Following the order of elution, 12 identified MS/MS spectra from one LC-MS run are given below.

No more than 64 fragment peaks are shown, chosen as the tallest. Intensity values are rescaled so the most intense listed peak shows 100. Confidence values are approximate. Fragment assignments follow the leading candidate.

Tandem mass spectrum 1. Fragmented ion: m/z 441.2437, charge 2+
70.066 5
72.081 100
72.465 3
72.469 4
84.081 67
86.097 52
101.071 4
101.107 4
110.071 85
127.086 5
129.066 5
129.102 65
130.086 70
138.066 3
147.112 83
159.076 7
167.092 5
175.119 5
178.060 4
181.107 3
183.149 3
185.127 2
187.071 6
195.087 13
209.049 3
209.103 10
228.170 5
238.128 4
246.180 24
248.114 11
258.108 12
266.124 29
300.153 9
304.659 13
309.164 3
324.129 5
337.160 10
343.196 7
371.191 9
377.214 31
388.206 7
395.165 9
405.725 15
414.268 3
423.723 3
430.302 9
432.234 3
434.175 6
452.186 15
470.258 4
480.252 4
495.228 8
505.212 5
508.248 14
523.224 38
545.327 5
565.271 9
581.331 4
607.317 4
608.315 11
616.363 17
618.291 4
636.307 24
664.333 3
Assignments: [(147.112, "y1 +K"), (246.180, "y2 +V"), (430.302, "y4 +AL"), (545.327, "y5 +D"), (616.363, "y6 +A"), (377.214, "y7(2+) +H"), (405.725, "y8(2+) +G"), (129.066, "b2 +AG"), (266.124, "b3 +H"), (337.160, "b4 +A"), (452.186, "b5 +D"), (523.224, "b6 +A"), (636.307, "b7 +L"), (129.102, "y1-H2O"), (130.086, "y1-NH3"), (228.170, "y2-H2O"), (248.114, "b3-H2O"), (434.175, "b5-H2O"), (505.212, "b6-H2O"), (618.291, "b7-H2O"), (101.071, "a2"), (238.128, "a3"), (309.164, "a4"), (495.228, "a6"), (608.315, "a7"), (432.234, "parent-H2O(2+)"), (159.076, "int AD-CO"), (167.092, "int GH-CO"), (181.107, "int HA-CO"), (185.127, "int AL"), (187.071, "int AD"), (195.087, "int GH"), (209.103, "int HA"), (258.108, "int ADA"), (300.153, "int DAL"), (324.129, "int HAD"), (371.191, "int ADAL"), (395.165, "int HADA"), (72.081, "V immonium"), (84.081, "K-NH3 immonium"), (86.097, "L/I immonium"), (101.107, "K immonium"), (110.071, "H immonium")]
Putative IDs:
1. AGHADALVK - 0.99
Theoretical neutral mass: 880.4767 Da
Precursor mass error: -4.3 ppm
Matched intensity: 89%

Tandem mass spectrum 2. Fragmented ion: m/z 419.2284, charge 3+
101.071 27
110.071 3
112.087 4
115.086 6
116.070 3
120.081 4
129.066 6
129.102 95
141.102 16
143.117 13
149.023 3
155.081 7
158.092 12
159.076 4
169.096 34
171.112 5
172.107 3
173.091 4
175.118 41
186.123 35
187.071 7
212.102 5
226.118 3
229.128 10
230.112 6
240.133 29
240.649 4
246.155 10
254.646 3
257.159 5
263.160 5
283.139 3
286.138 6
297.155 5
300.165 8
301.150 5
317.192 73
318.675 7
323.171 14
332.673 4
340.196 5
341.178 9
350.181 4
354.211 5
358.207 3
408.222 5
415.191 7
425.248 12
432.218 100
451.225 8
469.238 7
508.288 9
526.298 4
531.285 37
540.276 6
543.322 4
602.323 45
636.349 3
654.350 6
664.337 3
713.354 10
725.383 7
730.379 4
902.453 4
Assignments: [(175.118, "y1 +R"), (246.155, "y2 +A"), (317.192, "y3 +A"), (432.218, "y4 +D"), (531.285, "y5 +V"), (602.323, "y6 +A"), (730.379, "y7 +Q"), (186.123, "b2 +GK"), (354.211, "b4 +PA"), (425.248, "b5 +A"), (526.298, "b6 +T"), (654.350, "b7 +Q"), (725.383, "b8 +A"), (158.092, "y1-NH3"), (229.128, "y2-NH3"), (300.165, "y3-NH3"), (415.191, "y4-NH3"), (713.354, "y7-NH3"), (169.096, "b2-NH3"), (408.222, "b5-NH3"), (508.288, "b6-H2O"), (254.646, "b6-H2O(2+)"), (636.349, "b7-H2O"), (318.675, "b7-H2O(2+)"), (143.117, "int AV-CO"), (155.081, "int AT-H2O"), (159.076, "int DA-CO"), (171.112, "int AV"), (173.091, "int AT"), (187.071, "int DA"), (212.102, "int TQ-H2O"), (230.112, "int TQ"), (240.133, "int PAA"), (283.139, "int ATQ-H2O"), (286.138, "int AVD"), (301.150, "int ATQ"), (341.178, "int PAAT"), (469.238, "int PAATQ"), (540.276, "int PAATQA"), (101.071, "Q immonium"), (112.087, "R-NH3 immonium")]
Putative IDs:
1. GKPAATQAVDAAR - 0.98
Theoretical neutral mass: 1254.6680 Da
Precursor mass error: -3.7 ppm
Matched intensity: 75%

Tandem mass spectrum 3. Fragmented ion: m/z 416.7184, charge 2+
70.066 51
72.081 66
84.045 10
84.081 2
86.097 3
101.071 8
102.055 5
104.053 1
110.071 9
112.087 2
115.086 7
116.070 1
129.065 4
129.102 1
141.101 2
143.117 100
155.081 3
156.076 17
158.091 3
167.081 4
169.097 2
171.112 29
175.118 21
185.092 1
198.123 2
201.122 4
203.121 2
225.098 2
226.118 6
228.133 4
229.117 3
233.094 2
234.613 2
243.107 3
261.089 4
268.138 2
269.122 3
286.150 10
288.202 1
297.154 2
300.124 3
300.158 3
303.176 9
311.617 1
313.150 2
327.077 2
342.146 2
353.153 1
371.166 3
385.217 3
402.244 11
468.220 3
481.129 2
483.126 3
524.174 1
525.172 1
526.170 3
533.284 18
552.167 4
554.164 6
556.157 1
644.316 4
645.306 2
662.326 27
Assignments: [(175.118, "y1 +R"), (303.176, "y2 +Q"), (402.244, "y3 +V"), (533.284, "y4 +M"), (662.326, "y5 +E"), (171.112, "b2 +AV"), (158.091, "y1-NH3"), (286.150, "y2-NH3"), (385.217, "y3-NH3"), (644.316, "y5-H2O"), (645.306, "y5-NH3"), (143.117, "a2"), (201.122, "int VE-CO"), (228.133, "int VQ"), (229.117, "int VE"), (233.094, "int EM-CO"), (261.089, "int EM"), (72.081, "V immonium"), (84.045, "E-H2O immonium"), (101.071, "Q immonium"), (102.055, "E immonium"), (104.053, "M immonium"), (112.087, "R-NH3 immonium")]
Putative IDs:
1. AVEMVQR - 0.99
Theoretical neutral mass: 831.4273 Da
Precursor mass error: -6.0 ppm
Matched intensity: 67%

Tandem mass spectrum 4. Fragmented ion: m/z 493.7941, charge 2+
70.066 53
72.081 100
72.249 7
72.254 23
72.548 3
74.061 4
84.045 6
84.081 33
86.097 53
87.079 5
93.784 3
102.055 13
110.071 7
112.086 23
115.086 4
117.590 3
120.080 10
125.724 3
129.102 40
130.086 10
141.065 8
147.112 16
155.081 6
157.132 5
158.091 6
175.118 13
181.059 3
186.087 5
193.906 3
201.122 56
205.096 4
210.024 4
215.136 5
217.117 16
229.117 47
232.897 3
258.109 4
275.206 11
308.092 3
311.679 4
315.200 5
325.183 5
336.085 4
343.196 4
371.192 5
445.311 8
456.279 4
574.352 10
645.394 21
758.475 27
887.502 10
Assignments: [(147.112, "y1 +K"), (275.206, "y2 +K"), (445.311, "y4 +GL"), (574.352, "y5 +E"), (645.394, "y6 +A"), (758.475, "y7 +L"), (229.117, "b2 +VE"), (129.102, "y1-H2O"), (130.086, "y1-NH3"), (201.122, "a2"), (258.109, "int AEG"), (371.192, "int LAEG"), (72.081, "V immonium"), (84.045, "E-H2O immonium"), (84.081, "K-NH3 immonium"), (86.097, "L/I immonium"), (102.055, "E immonium")]
Putative IDs:
1. VELAEGLKK - 0.99
Theoretical neutral mass: 985.5808 Da
Precursor mass error: -7.2 ppm
Matched intensity: 63%

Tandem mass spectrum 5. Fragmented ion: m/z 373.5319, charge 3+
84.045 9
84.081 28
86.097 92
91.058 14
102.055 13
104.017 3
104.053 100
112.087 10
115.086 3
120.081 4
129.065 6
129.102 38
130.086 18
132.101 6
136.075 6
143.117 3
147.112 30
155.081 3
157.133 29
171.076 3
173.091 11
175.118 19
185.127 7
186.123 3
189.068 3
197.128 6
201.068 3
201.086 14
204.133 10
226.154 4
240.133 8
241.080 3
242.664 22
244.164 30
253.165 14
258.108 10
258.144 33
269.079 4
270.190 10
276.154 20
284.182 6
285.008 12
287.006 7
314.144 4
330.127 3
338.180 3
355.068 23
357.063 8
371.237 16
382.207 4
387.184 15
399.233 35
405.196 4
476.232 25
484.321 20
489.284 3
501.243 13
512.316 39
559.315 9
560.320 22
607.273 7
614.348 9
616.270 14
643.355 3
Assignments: [(147.112, "y1 +K"), (276.154, "y2 +E"), (405.196, "y3 +E"), (476.232, "y4 +A"), (607.273, "y5 +M"), (270.190, "b2 +IR"), (399.233, "b3 +E"), (512.316, "b4 +L"), (643.355, "b5 +M"), (129.102, "y1-H2O"), (130.086, "y1-NH3"), (258.144, "y2-H2O"), (387.184, "y3-H2O"), (253.165, "b2-NH3"), (382.207, "b3-NH3"), (371.237, "a3"), (484.321, "a4"), (173.091, "int AE-CO"), (201.086, "int AE"), (330.127, "int AEE"), (84.045, "E-H2O immonium"), (84.081, "K-NH3 immonium"), (86.097, "L/I immonium"), (102.055, "E immonium"), (104.053, "M immonium"), (112.087, "R-NH3 immonium")]
Putative IDs:
1. IRELMAEEK - 0.99
Theoretical neutral mass: 1117.5801 Da
Precursor mass error: -5.6 ppm
Matched intensity: 64%

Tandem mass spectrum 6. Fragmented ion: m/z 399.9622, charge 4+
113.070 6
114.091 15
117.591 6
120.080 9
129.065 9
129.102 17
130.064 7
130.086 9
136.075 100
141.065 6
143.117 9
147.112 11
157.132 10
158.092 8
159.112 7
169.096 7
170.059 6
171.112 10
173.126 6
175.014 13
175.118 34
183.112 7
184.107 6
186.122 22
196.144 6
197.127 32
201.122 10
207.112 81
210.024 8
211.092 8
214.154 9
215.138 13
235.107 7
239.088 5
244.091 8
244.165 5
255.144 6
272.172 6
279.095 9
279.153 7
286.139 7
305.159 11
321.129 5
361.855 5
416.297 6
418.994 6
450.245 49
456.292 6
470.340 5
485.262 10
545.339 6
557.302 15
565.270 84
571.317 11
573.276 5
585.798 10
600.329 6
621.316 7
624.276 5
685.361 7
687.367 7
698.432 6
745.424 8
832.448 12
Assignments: [(147.112, "y1 +K"), (416.297, "y3 +IR"), (545.339, "y4 +E"), (745.424, "y6 +AE"), (832.448, "y7 +S"), (485.262, "y8(2+) +H"), (361.855, "y9(3+) +N"), (585.798, "y10(2+) +S"), (621.316, "y11(2+) +A"), (129.102, "y1-H2O"), (130.086, "y1-NH3"), (215.138, "a2")]
Putative IDs:
1. ELIASNHSAEEIRK - 0.90
Theoretical neutral mass: 1595.8267 Da
Precursor mass error: -4.4 ppm
Matched intensity: 13%

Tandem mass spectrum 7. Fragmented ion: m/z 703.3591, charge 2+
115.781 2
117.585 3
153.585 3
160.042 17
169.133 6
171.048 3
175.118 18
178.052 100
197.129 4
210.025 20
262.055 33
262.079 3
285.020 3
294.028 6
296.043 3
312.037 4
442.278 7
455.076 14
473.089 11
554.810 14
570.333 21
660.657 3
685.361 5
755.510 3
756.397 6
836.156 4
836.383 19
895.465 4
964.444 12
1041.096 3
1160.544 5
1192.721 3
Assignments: [(175.118, "y1 +R"), (442.278, "y4 +PVA"), (570.333, "y5 +Q"), (685.361, "y6 +D"), (756.397, "y7 +A"), (554.810, "y10(2+) +PVR"), (836.383, "b8"), (964.444, "b9 +Q"), (895.465, "y8-NH3")]
Putative IDs:
1. (-17.03)-QGEPVRADQPVAR - 0.99
Theoretical neutral mass: 1404.7110 Da
Precursor mass error: -5.2 ppm
Matched intensity: 29%

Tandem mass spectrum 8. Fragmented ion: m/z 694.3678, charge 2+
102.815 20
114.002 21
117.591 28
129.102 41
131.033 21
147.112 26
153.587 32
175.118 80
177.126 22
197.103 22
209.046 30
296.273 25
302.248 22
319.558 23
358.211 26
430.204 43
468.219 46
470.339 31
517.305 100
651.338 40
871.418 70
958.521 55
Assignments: [(175.118, "y1 +R"), (517.305, "y4 +QTI"), (958.521, "y9"), (430.204, "b4"), (871.418, "b9"), (197.103, "b2-NH3")]
Putative IDs:
1. GRTDAAALDQTIR - 0.90
Theoretical neutral mass: 1386.7215 Da
Precursor mass error: -0.4 ppm
Matched intensity: 45%

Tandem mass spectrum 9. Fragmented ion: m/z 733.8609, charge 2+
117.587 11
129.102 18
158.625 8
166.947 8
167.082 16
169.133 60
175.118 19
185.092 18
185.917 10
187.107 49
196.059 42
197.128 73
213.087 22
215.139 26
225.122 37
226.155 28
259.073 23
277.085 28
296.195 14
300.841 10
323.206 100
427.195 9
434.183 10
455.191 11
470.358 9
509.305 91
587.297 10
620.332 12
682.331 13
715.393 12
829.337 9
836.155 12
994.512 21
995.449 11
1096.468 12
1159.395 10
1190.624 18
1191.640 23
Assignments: [(187.107, "y2 +PA"), (509.305, "y5 +PPK"), (994.512, "y9"), (1190.624, "y11 +PV"), (277.085, "b2 +EM(+15.99)"), (620.332, "y6-H2O"), (587.297, "y11-NH3(2+)"), (213.087, "b2-CH4SO"), (259.073, "b2-H2O"), (455.191, "b4-H2O"), (682.331, "b6-H2O"), (296.195, "int PVV"), (323.206, "int PPK")]
Putative IDs:
1. EM(+15.99)PVVQEEPPKPA - 0.90
Theoretical neutral mass: 1465.7123 Da
Precursor mass error: -3.4 ppm
Matched intensity: 45%

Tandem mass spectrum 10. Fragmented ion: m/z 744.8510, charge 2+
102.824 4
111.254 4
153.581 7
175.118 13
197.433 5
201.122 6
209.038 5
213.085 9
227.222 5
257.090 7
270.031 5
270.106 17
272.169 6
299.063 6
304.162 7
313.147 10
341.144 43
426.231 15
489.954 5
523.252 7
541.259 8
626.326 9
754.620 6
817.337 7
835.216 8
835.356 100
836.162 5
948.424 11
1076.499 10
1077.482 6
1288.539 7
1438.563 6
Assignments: [(175.118, "y1 +R"), (304.162, "y2 +E"), (835.356, "y7"), (1076.499, "y10 +GAI"), (201.122, "b2 +LS"), (541.259, "b6"), (523.252, "b6-H2O"), (213.085, "int PD"), (270.106, "int PDG"), (341.144, "int PDGA")]
Putative IDs:
1. LSPDGAIPSSMEER - 0.90
Theoretical neutral mass: 1487.6926 Da
Precursor mass error: -3.5 ppm
Matched intensity: 60%

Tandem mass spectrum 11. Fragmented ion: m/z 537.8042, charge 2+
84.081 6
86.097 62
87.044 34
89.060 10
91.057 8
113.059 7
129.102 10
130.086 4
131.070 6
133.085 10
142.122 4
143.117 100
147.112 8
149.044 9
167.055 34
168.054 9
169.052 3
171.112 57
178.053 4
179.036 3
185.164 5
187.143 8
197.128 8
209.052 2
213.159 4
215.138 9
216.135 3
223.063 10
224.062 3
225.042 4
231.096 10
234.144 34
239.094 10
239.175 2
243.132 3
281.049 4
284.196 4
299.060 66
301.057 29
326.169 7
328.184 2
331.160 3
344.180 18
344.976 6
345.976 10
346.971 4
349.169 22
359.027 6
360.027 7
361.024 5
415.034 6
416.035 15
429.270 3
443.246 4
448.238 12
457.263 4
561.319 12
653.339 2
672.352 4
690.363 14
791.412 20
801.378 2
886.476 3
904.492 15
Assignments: [(147.112, "y1 +K"), (234.144, "y2 +S"), (349.169, "y3 +D"), (448.238, "y4 +V"), (561.319, "y5 +L"), (690.363, "y6 +E"), (791.412, "y7 +T"), (904.492, "y8 +L"), (171.112, "b2 +AV"), (284.196, "b3 +L"), (129.102, "y1-H2O"), (130.086, "y1-NH3"), (216.135, "y2-H2O"), (331.160, "y3-H2O"), (672.352, "y6-H2O"), (886.476, "y8-H2O"), (143.117, "a2"), (185.164, "int VL-CO"), (187.143, "int LT-CO"), (197.128, "int LT-H2O"), (213.159, "int VL"), (215.138, "int LT"), (231.096, "int TE"), (243.132, "int EL"), (326.169, "int LTE-H2O"), (328.184, "int LVD"), (344.180, "int LTE"), (443.246, "int VLTE"), (457.263, "int LTEL"), (84.081, "K-NH3 immonium"), (86.097, "L/I immonium")]
Putative IDs:
1. AVLTELVDSK - 0.99
Theoretical neutral mass: 1073.5968 Da
Precursor mass error: -2.8 ppm
Matched intensity: 59%

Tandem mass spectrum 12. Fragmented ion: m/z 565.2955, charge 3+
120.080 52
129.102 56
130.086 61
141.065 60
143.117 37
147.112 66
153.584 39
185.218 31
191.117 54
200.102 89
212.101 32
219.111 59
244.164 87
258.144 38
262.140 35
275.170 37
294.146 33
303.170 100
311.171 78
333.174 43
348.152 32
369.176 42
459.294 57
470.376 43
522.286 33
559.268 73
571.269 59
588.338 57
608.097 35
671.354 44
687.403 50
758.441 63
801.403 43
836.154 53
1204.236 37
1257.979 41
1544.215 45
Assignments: [(147.112, "y1 +K"), (275.170, "y2 +Q"), (459.294, "y4 +AL"), (588.338, "y5 +E"), (687.403, "y6 +V"), (758.441, "y7 +A"), (212.101, "b2 +NP"), (311.171, "b3 +V"), (129.102, "y1-H2O"), (130.086, "y1-NH3"), (258.144, "y2-NH3"), (294.146, "b3-NH3")]
Putative IDs:
1. NPVPAEEQAAVEALQK - 0.99
Theoretical neutral mass: 1692.8683 Da
Precursor mass error: -2.1 ppm
Matched intensity: 33%

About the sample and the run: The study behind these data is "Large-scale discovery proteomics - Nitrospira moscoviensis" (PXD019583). The sample analysed here came from Nitrospira moscoviensis. Soluble proteins: bead/sonication lysis, TCA precipitation, urea, DTT/IAM, trypsin, high pH RP fractionation (8 fractions). Membranes: French press, ultracentrifugation, DDM solubilisation, LysC/trypsin/chymotrypsin digests, Oasis HLB. Nano-LC DDA on Q Exactive Plus, duplicate injections. Sample conditions: run type: fraction series; strain: M-1; genome: NZ_CP011801.1; material: cells; medium: NOB mineral salts medium with nitrite; setting: membrane bioreactor, steady state; extract: soluble protein fraction, high pH reversed-phase fractionated; fraction: high pH fraction 2. Peptides were produced with trypsin as the protease.